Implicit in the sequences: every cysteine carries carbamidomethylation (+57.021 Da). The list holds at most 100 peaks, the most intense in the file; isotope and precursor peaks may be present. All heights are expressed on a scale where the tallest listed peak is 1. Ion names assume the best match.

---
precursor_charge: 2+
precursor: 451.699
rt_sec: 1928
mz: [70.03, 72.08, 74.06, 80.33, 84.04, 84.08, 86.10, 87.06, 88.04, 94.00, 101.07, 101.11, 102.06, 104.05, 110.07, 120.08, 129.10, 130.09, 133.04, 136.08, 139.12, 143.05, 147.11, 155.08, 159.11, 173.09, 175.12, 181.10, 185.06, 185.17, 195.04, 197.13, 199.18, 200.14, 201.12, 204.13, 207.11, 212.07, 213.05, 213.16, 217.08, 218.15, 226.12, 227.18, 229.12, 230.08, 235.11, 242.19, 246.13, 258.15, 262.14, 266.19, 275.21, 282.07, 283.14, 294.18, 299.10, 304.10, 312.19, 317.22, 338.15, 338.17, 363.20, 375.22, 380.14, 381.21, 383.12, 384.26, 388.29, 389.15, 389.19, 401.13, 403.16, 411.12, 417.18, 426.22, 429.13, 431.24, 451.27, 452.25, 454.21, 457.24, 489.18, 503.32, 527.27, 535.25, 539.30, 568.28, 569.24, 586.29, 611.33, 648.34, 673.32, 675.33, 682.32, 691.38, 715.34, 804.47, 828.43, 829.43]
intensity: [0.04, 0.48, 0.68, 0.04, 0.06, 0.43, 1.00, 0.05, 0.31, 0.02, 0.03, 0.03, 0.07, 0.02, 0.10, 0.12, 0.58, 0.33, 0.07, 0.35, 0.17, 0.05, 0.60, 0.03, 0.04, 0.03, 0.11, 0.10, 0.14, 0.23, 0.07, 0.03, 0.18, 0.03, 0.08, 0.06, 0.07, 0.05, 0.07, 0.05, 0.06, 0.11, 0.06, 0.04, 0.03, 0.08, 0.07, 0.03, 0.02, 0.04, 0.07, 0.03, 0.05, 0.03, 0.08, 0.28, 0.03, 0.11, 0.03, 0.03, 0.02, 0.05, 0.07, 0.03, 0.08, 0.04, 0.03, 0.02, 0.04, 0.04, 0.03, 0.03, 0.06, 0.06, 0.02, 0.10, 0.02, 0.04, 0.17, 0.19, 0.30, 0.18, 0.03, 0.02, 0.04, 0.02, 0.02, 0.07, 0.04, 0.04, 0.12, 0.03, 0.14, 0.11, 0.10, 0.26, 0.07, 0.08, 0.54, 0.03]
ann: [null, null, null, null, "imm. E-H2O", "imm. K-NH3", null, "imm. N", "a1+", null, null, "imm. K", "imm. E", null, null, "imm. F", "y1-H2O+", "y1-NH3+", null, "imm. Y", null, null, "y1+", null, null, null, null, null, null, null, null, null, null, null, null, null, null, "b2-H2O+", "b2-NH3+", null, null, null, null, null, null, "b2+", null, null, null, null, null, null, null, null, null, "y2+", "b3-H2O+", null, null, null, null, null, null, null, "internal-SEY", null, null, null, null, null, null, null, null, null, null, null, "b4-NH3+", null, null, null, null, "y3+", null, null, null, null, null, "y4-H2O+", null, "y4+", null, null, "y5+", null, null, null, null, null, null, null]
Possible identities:
1. DNSEYFK - 0.99
Elemental formula: C40H55N9O15 | Bond coverage: 5 of 6 | Precursor neutral mass: 901.383 Da | Stretches of unproven order: D1-N2
Likely co-fragmented peptide: VLGMDLKK, 2+, precursor 452.27. Ions: b2+ 213.16, y2+ 275.21, y3+ 388.29, y4+ 503.32, y6+ 691.38, y7+ 804.47

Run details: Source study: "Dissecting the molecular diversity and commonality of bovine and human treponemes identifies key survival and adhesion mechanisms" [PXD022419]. Recorded for this sample: organism: Treponema phagedenis; material: cell pellet. Digestion: trypsin. The instrument was Q Exactive.